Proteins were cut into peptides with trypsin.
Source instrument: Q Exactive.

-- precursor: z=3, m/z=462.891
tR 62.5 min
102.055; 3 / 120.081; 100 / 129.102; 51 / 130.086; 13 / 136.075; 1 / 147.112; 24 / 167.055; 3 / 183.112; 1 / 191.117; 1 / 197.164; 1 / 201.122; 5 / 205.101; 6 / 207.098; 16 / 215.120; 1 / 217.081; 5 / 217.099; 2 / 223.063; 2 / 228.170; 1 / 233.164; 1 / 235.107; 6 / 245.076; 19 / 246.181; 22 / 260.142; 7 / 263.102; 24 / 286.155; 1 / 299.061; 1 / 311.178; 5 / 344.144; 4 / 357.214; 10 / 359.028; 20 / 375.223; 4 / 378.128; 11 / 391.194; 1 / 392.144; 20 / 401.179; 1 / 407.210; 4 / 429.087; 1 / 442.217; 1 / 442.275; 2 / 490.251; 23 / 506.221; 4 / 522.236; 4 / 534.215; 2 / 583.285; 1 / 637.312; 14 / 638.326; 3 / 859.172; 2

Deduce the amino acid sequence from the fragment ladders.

For precursor m/z 462.891 and charge 3+: neutral mass 1385.651 Da.

y series (read from the C-terminus; start 19.018, water plus a proton):
y1 147.112: +128.094 = K
y2 246.181: +99.069 = V
y3 375.223: +129.042 = E
y4 490.251: +115.028 = D
y5 637.312: +147.061 = F
Between the last y ion and the whole peptide (MH+): 749.35 = a gap, left open

The b-ion series, read from the N-terminus, with a start of 1.007 (one proton):
b2 260.142: +259.135 = perhaps K + M (order unknown)
b3 407.210: +147.068 = F
b4 522.236: +115.026 = D

Given the precursor mass, the b ion at 522.236 and the y ion at 637.312 break bonds that are 228.12 apart: perhaps D + L/I, or E + V (order unknown)

Partial sequence: [259.135]FD[228.12]FDEVK.

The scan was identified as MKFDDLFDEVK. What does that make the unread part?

- MK: calculated 259.135, observed 259.135
- DL: calculated 228.111, observed 228.12
The whole peptide comes to 1385.654 Da, against 1385.651 measured.

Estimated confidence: 99%
What each peak is: 147.112: y1 | 246.181: y2 | 375.223: y3 | 490.251: y4 | 637.312: y5 | 260.142: b2 | 407.210: b3 | 522.236: b4 | 129.102: y1-H2O | 130.086: y1-NH3 | 228.170: y2-H2O | 357.214: y3-H2O | 217.081: internal DE-CO | 235.107: internal FD-CO | 245.076: internal DE | 263.102: internal FD | 344.144: internal DDL | 378.128: internal FDD | 391.194: internal KFD | 392.144: internal FDE | 506.221: internal KFDD | 102.055: imm E | 120.081: imm F